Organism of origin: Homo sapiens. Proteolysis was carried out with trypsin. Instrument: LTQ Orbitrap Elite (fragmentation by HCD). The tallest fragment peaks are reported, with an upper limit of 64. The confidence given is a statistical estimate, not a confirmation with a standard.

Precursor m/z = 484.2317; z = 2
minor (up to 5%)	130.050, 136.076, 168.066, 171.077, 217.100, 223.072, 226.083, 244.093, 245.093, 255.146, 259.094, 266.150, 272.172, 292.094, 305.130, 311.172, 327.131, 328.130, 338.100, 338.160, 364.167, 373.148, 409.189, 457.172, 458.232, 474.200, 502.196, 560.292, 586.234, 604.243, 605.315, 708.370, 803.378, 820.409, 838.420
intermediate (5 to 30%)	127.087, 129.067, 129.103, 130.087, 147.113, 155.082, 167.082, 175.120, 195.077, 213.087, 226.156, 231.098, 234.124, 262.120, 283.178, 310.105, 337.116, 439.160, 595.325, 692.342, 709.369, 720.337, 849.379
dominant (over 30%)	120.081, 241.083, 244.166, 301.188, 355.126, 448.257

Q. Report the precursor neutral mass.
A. The neutral mass is 966.449 Da, from (m/z − 1.00728) × 2.

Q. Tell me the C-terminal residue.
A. Lysine (K)

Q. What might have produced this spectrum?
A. EENFFGPK, 0.99

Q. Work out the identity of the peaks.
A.
- immonium F, 120.081
- int(GP-CO), 127.087
- y1-H2O, 129.103
- y1-NH3, 130.087
- y1, 147.113
- int(GP), 155.082
- int(EN-H2O), 226.083
- y2-H2O, 226.156
- a2, 231.098
- int(NF-CO), 234.124
- b2-H2O, 241.083
- int(EN), 244.093
- y2, 244.166
- b2, 259.094
- int(NF), 262.120
- y3-H2O, 283.178
- y3, 301.188
- b3-H2O, 355.126
- int(NFF), 409.189
- y4, 448.257
- b4-H2O, 502.196
- y5, 595.325
- y6-NH3, 692.342
- y6, 709.369
- y7-H2O, 820.409
- y7, 838.420

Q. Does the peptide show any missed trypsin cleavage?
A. The peptide contains none.

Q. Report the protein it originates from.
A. Insulin-like growth factor 2 mRNA-binding protein 1 (IGF2BP1, Q9NZI8), residues 476 to 483.

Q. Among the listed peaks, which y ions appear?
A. y1, y2, y3, y4, y5, y6 and y7.